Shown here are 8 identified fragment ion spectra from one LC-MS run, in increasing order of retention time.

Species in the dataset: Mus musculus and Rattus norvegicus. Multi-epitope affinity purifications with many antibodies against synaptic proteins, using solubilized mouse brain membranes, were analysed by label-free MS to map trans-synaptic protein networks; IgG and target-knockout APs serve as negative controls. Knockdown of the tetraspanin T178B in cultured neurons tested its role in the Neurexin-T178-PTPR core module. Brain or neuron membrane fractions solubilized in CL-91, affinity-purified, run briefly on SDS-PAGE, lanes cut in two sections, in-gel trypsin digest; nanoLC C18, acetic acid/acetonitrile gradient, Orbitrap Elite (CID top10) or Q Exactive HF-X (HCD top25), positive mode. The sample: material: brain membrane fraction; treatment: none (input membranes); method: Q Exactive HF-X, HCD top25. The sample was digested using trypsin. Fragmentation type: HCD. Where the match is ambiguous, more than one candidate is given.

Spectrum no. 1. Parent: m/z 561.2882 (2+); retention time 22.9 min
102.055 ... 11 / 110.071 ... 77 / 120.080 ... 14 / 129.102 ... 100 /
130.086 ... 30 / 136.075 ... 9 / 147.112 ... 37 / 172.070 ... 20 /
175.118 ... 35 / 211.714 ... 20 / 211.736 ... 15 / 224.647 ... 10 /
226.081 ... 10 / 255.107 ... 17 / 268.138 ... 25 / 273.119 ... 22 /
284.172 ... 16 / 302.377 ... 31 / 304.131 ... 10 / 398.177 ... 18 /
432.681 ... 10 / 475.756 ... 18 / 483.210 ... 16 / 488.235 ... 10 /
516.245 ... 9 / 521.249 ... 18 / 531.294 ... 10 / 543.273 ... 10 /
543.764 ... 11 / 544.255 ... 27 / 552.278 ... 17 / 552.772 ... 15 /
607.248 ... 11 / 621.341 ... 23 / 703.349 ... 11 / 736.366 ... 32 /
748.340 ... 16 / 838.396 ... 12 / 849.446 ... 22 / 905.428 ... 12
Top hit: GNTLDHSLHK, almost certain
Chemical formula: C47H76N16O16 | Matched intensity: 58% | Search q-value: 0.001
Peak assignments: 147.112: y1 +K; 284.172: y2 +H; 621.341: y5 +HSL; 736.366: y6 +D; 849.446: y7 +L; 475.756: y8²⁺ +T; 172.070: b2 +GN; 273.119: b3 +T; 838.396: b8; 488.235: b9²⁺ +H; 129.102: y1-H2O; 130.086: y1-NH3; 255.107: b3-H2O; 483.210: b5-H2O; 552.278: p-H2O²⁺; 552.772: p-NH3²⁺; 110.071: imm H

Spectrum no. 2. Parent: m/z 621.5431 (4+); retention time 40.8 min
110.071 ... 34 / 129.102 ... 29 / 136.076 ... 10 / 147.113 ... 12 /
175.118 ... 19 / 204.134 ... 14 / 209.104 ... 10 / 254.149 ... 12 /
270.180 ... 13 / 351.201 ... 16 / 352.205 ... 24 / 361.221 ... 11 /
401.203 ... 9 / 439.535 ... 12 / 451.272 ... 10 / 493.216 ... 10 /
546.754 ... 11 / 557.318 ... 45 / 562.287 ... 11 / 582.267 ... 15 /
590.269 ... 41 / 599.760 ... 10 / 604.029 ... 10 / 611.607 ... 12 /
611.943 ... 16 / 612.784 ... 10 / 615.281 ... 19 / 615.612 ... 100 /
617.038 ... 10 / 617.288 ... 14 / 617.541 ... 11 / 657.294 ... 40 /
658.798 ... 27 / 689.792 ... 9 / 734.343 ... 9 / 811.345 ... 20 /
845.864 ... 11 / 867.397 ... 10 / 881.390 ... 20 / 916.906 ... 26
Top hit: ASLELHAATASDHSSSGNDRDSVR, highly likely
Chemical formula: C98H159N35O41 | Matched intensity: 46% | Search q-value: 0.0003
Peak assignments: 175.118: y1 +R; 361.221: y3 +SV; 546.754: y10²⁺; 590.269: y11²⁺ +S; 658.798: y12²⁺ +H; 439.535: y12³⁺; 845.864: y16²⁺; 881.390: y17²⁺ +A; 916.906: y18²⁺ +A; 611.607: y18³⁺; 657.294: y19³⁺ +H; 401.203: b4; 254.149: b3-H2O; 617.038: p-H2O⁴⁺; 617.288: p-NH3⁴⁺; 209.104: internal HA; 110.071: imm H; 611.943: y18³⁺ 13C; 617.541: p-NH3⁴⁺ 13C

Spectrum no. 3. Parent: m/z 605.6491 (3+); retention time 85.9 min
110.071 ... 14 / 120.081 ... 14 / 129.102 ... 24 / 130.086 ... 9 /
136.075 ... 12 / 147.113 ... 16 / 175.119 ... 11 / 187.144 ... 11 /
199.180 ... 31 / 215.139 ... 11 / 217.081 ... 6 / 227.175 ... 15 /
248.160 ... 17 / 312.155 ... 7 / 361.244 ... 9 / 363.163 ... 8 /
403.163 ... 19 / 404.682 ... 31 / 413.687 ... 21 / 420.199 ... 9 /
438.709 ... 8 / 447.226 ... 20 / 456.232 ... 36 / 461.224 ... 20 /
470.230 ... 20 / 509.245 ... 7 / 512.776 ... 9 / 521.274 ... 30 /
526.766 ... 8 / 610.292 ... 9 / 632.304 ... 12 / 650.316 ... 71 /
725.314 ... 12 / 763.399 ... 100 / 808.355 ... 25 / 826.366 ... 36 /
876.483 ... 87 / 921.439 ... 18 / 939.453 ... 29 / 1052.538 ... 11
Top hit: DGKHATDTILIEC[Carbamidomethyl]LTK, almost certain
Chemical formula: C77H131N21O27S | Matched intensity: 86% | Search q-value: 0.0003
Peak assignments: 147.113: y1 +K; 248.160: y2 +T; 361.244: y3 +L; 521.274: y4 +C[Carbamidomethyl]; 650.316: y5 +E; 763.399: y6 +I; 876.483: y7 +L; 509.245: b5; 610.292: b6 +T; 725.314: b7 +D; 363.163: b7²⁺; 826.366: b8 +T; 413.687: b8²⁺; 939.453: b9 +I; 470.230: b9²⁺; 1052.538: b10 +L; 526.766: b10²⁺; 129.102: y1-H2O; 130.086: y1-NH3; 632.304: y5-H2O; 420.199: b4-H2O; 808.355: b8-H2O; 404.682: b8-H2O²⁺; 921.439: b9-H2O; 461.224: b9-H2O²⁺; 187.144: internal TI-CO; 199.180: internal IL-CO; 215.139: internal TI; 217.081: internal TD; 227.175: internal IL; 403.163: internal IEC[Carbamidomethyl]; 110.071: imm H

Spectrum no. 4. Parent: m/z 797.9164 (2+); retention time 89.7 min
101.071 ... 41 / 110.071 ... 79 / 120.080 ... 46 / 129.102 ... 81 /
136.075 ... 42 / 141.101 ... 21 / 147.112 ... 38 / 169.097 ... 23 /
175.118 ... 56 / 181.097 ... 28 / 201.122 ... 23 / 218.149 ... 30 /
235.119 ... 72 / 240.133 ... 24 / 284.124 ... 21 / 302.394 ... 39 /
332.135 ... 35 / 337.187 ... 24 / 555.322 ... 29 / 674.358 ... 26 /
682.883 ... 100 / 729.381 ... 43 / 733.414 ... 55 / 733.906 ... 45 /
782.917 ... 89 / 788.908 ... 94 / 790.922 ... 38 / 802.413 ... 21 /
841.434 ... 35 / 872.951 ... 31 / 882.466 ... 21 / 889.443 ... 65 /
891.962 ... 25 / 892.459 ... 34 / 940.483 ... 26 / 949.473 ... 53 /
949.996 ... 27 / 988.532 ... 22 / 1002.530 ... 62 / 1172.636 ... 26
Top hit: HPDKDLEQLMGIAK, highly likely
Chemical formula: C69H115N19O22S | Matched intensity: 32% | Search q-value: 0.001
Peak assignments: 147.112: y1 +K; 218.149: y2 +A; 729.381: y13²⁺; 235.119: b2 +HP; 129.102: y1-H2O; 201.122: y2-NH3; 332.135: b3-H2O; 788.908: p-H2O²⁺; 101.071: imm Q; 110.071: imm H

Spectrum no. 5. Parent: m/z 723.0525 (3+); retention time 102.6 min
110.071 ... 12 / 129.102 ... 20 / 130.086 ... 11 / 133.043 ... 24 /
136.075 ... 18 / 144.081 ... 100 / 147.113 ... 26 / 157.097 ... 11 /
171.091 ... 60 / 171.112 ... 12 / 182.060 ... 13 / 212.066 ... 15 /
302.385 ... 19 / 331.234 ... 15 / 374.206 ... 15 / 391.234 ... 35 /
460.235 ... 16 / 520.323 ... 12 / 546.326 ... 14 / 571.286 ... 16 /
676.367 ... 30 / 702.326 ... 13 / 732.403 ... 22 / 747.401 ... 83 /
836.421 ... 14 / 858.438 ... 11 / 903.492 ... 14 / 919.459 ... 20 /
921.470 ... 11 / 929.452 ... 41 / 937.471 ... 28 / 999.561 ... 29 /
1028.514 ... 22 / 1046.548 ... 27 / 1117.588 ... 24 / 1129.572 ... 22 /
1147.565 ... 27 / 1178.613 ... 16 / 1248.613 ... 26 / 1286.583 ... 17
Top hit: VAHLVDSNTLAGLEPGTTPFK, almost certain
Chemical formula: C97H155N25O31 | Matched intensity: 40% | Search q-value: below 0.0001
Peak assignments: 147.113: y1 +K; 391.234: y3 +PF; 747.401: y7; 374.206: y7²⁺; 1046.548: y10 +GLE; 1117.588: y11 +A; 171.112: b2 +VA; 520.323: b5 +HLV; 836.421: b8 +DSN; 937.471: b9 +T; 1178.613: b12 +LAG; 129.102: y1-H2O; 130.086: y1-NH3; 858.438: y8-H2O; 919.459: b9-H2O; 460.235: b9-H2O²⁺; 110.071: imm H

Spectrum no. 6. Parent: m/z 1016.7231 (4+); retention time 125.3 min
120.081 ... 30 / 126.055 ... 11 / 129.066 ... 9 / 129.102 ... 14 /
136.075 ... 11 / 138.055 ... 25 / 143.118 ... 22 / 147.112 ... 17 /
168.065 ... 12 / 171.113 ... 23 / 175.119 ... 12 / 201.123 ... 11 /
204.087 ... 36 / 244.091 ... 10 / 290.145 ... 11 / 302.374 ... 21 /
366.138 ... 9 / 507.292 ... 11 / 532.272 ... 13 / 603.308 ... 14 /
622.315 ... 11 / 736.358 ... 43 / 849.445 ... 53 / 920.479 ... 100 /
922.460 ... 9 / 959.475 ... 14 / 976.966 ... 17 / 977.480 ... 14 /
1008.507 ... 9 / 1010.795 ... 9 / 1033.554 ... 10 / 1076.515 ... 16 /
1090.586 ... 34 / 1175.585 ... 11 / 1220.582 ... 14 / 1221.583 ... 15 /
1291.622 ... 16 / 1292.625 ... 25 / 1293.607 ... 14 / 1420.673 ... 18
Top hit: GILGYTEDQVLSC[Carbamidomethyl]DFNSNSHSSTFDAGAGIALNDNFVK, highly likely
Chemical formula: C175H263N47O63S | Matched intensity: 55% | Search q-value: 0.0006
Peak assignments: 147.112: y1 +K; 507.292: y4 +NFV; 622.315: y5 +D; 736.358: y6 +N; 849.445: y7 +L; 920.479: y8 +A; 1033.554: y9 +I; 1090.586: y10 +G; 171.113: b2 +GI; 1076.515: b10; 129.102: y1-H2O; 143.118: a2; 129.066: internal AG; 201.123: internal LS; 244.091: internal DQ; 120.081: imm F; 136.075: imm Y

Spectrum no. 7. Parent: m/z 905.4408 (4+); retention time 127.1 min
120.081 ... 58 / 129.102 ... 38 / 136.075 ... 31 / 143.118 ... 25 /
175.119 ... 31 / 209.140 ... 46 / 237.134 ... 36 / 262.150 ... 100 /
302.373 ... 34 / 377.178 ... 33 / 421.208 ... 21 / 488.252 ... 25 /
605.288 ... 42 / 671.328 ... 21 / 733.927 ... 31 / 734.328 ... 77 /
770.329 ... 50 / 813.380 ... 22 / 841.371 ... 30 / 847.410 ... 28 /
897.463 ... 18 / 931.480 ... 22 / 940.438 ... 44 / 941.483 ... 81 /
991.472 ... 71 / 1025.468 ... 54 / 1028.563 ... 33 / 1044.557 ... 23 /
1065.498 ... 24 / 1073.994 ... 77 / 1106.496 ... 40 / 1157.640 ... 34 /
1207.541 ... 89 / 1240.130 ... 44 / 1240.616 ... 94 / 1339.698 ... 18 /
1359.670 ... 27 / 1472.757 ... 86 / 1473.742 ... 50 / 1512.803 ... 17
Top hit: KPAGISNC[Carbamidomethyl]LPSSFLPPPESFDAVTDSGIEEVDSR, highly likely
Chemical formula: C157H244N40O56S | Matched intensity: 57% | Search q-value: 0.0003
Peak assignments: 175.119: y1 +R; 262.150: y2 +S; 377.178: y3 +D; 605.288: y5 +EV; 734.328: y6 +E; 847.410: y7 +I; 991.472: y9 +SG; 1106.496: y10 +D; 1207.541: y11 +T; 1025.468: y19²⁺; 1073.994: y20²⁺ +P; 941.483: b9; 1359.670: b13; 1472.757: b14 +L; 671.328: b13-H2O²⁺; 421.208: internal PPPE; 120.081: imm F; 1473.742: b14 13C

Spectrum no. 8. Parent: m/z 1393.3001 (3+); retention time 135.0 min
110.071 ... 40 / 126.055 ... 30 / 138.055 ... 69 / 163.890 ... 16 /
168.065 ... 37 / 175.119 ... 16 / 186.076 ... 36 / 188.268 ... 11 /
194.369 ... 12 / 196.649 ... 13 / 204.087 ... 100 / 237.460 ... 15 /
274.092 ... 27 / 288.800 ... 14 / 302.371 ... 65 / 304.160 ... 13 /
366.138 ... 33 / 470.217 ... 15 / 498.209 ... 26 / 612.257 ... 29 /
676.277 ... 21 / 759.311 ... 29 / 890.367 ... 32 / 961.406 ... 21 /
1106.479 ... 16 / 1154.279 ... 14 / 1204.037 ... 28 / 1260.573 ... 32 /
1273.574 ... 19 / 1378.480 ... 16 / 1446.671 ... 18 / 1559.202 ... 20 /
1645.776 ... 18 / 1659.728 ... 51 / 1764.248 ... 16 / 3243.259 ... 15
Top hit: SC[Carbamidomethyl]IHNFMATPEFLINDYTHNIPLIDDTDVDENEER, highly likely
Chemical formula: C180H269N47O64S2 | Matched intensity: 32% | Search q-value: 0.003
Peak assignments: 175.119: y1 +R; 304.160: y2 +E; 676.277: y5 +ENE; 1106.479: y9; 1659.728: y14; 498.209: b4; 612.257: b5 +N; 759.311: b6 +F; 890.367: b7 +M; 961.406: b8 +A; 470.217: a4; 110.071: imm H